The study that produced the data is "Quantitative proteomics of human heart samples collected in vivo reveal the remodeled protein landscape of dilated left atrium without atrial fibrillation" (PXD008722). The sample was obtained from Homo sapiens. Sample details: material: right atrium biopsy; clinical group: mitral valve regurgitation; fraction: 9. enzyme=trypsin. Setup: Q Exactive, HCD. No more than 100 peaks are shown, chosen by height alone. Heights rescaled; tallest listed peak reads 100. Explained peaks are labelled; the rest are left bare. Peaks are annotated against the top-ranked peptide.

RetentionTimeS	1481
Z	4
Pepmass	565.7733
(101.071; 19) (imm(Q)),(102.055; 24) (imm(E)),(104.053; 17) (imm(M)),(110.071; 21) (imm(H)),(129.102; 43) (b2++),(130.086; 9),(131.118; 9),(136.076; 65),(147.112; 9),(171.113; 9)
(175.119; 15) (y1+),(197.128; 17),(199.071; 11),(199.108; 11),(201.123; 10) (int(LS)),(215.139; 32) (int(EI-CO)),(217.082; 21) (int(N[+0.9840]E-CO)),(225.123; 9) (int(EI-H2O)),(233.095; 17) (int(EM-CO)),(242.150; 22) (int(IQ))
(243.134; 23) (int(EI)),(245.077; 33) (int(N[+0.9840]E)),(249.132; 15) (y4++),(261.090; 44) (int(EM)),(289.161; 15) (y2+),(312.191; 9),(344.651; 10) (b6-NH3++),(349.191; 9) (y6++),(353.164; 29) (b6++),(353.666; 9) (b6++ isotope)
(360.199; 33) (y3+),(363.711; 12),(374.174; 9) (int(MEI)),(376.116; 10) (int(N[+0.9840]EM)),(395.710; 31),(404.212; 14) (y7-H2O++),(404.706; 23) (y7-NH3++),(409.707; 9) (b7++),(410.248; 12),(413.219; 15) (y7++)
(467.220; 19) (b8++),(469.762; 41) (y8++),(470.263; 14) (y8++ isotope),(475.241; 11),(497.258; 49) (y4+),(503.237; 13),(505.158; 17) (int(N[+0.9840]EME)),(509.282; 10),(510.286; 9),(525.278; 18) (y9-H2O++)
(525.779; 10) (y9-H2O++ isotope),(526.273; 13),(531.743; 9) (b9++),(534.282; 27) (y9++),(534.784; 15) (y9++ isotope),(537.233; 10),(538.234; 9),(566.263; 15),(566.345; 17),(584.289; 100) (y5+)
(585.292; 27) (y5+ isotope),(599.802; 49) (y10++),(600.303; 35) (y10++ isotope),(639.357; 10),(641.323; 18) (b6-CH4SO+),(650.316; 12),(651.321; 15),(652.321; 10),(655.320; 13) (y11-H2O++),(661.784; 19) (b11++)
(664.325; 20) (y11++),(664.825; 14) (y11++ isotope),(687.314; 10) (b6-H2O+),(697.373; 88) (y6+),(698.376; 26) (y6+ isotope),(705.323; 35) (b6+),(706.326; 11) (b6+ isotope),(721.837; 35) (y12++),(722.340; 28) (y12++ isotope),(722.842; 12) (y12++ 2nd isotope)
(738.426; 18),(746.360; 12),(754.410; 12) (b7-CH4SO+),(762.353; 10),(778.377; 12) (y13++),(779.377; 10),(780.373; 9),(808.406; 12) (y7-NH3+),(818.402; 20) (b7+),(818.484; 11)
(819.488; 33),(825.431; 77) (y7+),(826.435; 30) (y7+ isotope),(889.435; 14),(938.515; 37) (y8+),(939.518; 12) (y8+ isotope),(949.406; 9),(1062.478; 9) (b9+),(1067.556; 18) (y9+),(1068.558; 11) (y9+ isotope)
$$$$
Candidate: KKM[+15.9949]EGDLN[+0.9840]EMEIQLSHANR
Match confidence: very high
Other candidates: none
Mods: oxidation on M3 and deamidation on N8
Molecular formula: C92H154N28O34S2
Precursor mass error: +0.8 ppm
Bonds covered: 14 of 18
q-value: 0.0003
Order not fixed by the main ion series: M3-D6